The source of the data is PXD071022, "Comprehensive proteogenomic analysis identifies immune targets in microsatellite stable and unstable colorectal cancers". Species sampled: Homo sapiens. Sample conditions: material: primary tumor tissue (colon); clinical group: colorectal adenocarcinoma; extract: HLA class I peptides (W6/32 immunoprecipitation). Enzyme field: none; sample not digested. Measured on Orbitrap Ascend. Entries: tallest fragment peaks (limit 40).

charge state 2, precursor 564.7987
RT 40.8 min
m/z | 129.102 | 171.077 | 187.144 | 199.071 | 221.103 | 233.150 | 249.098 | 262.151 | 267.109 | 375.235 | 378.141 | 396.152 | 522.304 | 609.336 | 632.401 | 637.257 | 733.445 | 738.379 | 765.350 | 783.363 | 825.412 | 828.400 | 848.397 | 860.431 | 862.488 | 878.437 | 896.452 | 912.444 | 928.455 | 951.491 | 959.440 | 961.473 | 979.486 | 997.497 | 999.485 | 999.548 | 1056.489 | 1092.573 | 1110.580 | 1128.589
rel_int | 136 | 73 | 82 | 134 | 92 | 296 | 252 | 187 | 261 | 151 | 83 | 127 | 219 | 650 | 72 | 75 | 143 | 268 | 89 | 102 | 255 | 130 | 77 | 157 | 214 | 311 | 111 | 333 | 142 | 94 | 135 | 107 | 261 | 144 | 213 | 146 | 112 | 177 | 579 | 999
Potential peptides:
#1 EHETGTKITI 0.99
Theoretical neutral mass: 1127.5823 Da | Precursor mass error: +0.5 ppm | Cleavages seen: 7 of 9 | Neutral mass: 1127.583 Da | Residues the ladder does not order: G5-K7
Peak annotations:
y2: 233.150
b2-H2O: 249.098
b2: 267.109
b3-H2O: 378.141
b3: 396.152
y6: 632.401
b6-H2O: 637.257
y7: 733.445
b7-H2O: 765.350
b7: 783.363
y8: 862.488
b8-H2O: 878.437
b8: 896.452
b9-H2O: 979.486
b9: 997.497
y9: 999.548
precursor: 1128.589
Probably mixed in: ESSSESFISR, 2+, precursor 564.76. Ions: y2 262.151, y3 375.235, y4 522.304, y5 609.336, y6 738.379, y7 825.412, y8 912.444